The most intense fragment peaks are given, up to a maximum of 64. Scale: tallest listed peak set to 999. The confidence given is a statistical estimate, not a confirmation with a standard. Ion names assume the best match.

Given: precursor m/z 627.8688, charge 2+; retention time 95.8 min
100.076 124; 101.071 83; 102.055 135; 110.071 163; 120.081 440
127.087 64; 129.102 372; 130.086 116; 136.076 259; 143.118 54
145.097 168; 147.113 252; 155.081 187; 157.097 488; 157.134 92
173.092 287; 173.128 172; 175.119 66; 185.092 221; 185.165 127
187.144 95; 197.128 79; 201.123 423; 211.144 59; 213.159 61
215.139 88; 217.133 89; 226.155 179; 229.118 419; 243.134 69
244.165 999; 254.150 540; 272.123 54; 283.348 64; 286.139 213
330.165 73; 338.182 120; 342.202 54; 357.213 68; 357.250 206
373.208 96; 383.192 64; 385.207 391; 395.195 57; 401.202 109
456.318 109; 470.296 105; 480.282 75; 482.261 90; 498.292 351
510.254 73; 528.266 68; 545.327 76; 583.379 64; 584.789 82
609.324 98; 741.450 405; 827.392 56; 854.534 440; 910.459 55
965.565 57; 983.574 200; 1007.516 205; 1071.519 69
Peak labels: y1 +K at 147.113 | y2 +P at 244.165 | y3 +I at 357.250 | y4 +V at 456.318 | y7 +N[Deamidated]GI at 741.450 | y8 +L at 854.534 | y9 +E at 983.574 | b2 +AT at 173.092 | b4 +VE at 401.202 | y1-H2O at 129.102 | y1-NH3 at 130.086 | y2-H2O at 226.155 | y9-H2O at 965.565 | b2-H2O at 155.081 | b3-H2O at 254.150 | b4-H2O at 383.192 | a2 at 145.097 | a4 at 373.208 | internal LN[Deamidated]G at 286.139 | internal TVE at 330.165 | internal VEL at 342.202 | internal N[Deamidated]GIV at 385.207 | immonium E at 102.055
Call: ATVELN[Deamidated]GIVIPK, 0.95
Neutral mass: 1253.723 Da
Order not fixed by the main ion series: A1-T2, N6-I8

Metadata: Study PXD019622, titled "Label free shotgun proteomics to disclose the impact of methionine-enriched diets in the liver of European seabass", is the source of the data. Sampled organism(s): Dicentrarchus labrax. Experimental condition: material: liver; time: 85 days of feeding. For digestion, trypsin was used. Instrument used: Q Exactive.